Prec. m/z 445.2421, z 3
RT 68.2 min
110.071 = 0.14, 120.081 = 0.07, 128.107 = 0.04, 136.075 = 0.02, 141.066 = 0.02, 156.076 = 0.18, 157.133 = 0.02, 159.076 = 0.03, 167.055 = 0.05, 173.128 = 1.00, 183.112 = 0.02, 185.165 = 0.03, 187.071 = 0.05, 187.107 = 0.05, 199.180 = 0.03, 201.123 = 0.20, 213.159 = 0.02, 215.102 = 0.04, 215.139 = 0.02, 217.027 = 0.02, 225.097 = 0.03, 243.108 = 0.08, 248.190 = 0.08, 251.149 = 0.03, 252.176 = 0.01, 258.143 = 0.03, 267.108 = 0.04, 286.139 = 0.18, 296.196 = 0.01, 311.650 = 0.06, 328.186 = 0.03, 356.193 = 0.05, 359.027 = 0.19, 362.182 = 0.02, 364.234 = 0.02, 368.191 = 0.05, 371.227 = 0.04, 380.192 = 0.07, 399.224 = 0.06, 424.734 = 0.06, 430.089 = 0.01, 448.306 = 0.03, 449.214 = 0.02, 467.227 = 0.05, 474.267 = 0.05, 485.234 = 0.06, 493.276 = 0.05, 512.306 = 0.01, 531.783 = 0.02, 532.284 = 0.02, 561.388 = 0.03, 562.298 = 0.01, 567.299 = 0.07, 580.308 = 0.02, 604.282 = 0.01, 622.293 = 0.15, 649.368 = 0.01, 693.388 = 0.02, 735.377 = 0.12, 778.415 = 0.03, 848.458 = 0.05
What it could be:
* SLADVIIHEISH (confidence 0.99)
PTMs: none
Chemical formula: C59H96N16O19
Calculated mass: 1332.7038 Da
Precursor error: +0.5 ppm
Intensity explained: 79%
Bond coverage: 10 of 11
Source protein: Aminopeptidase B (RNPEP, Q9H4A4)
Measured neutral mass: 1332.704 Da
Residues the ladder does not order: S1-L2
Annotated peaks:
156.076  y1
243.108  y2
356.193  y3
485.234  y4
622.293  y5
311.650  y5++
735.377  y6
368.191  y6++
848.458  y7
424.734  y7++
474.267  y8++
531.783  y9++
567.299  y10++
201.123  b2
225.097  y2-H2O
467.227  y4-H2O
604.282  y5-H2O
183.112  b2-H2O
173.128  a2
159.076  int. AD-CO
185.165  int. VI-CO
187.071  int. AD
187.107  int. DV-CO
213.159  int. VI
215.102  int. DV
251.149  int. IH
267.108  int. HE
286.139  int. ADV
328.186  int. DVI
362.182  int. IHE-H2O
364.234  int. IIH
380.192  int. IHE
399.224  int. LADV
493.276  int. IIHE
110.071  imm H
532.284  y9++ isotope

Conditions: The sample under study is from Homo sapiens. Sample details: strain: HCA2-hTert; material: primary fibroblasts; genotype: ATG5 knockout; treatment: heavy SILAC labeling (13C6 Arg, 13C6 Lys); time: 4 days of labeling; medium: SILAC MEM with 15% dialyzed FBS; setting: confluent quiescent culture; fraction: 4. Fragmentation method: HCD.